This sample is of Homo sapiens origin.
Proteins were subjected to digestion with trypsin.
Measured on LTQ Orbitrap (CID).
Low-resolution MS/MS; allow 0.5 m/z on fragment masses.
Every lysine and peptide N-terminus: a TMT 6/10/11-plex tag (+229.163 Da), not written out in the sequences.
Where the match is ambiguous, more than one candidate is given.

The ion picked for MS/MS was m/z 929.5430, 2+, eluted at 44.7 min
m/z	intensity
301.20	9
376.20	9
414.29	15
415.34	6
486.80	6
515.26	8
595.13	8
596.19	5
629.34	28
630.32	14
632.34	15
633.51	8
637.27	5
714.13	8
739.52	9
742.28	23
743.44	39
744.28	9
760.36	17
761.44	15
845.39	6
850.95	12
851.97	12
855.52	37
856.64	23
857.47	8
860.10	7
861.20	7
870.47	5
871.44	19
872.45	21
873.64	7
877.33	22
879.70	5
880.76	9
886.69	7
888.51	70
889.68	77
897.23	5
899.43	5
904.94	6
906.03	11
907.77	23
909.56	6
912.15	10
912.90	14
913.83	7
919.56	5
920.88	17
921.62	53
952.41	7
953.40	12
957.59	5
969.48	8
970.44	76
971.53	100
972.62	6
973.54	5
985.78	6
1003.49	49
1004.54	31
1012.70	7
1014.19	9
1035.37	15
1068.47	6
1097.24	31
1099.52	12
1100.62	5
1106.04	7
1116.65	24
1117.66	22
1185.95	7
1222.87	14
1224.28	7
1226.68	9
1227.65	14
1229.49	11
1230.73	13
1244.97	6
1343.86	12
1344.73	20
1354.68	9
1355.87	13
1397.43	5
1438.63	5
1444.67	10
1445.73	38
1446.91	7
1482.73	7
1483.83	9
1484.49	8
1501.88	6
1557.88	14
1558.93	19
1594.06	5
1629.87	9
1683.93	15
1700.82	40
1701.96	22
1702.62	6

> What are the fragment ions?
y1 at 376.20, y3 at 632.34, y4 at 760.36, y5 at 888.51, y6 at 1003.49, y7 at 1116.65, y9 at 1343.86, y10 at 1444.67, y11 at 1557.88, b1 at 301.20, b2 at 414.29, b3 at 515.26, b4 at 629.34, b6 at 855.52, b7 at 970.44, b9 at 1226.68, b10 at 1354.68, b11 at 1482.73, y5-H2O at 870.47, y5-NH3 at 871.44, y7-NH3 at 1099.52, b4 isotope at 630.32, y3 isotope at 633.51, b6 isotope at 856.64, y6 isotope at 1004.54, y7-NH3 isotope at 1100.62, y7 isotope at 1117.66

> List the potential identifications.
ALTNLIDQQQQK (confidence 99%)

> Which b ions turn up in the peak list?
b1, b2, b3, b4, b6, b7, b9, b10 and b11.

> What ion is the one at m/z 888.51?
Ion: y5. m/z: 888.51. Corresponds to the last 5 residues (QQQQK), charge 1+.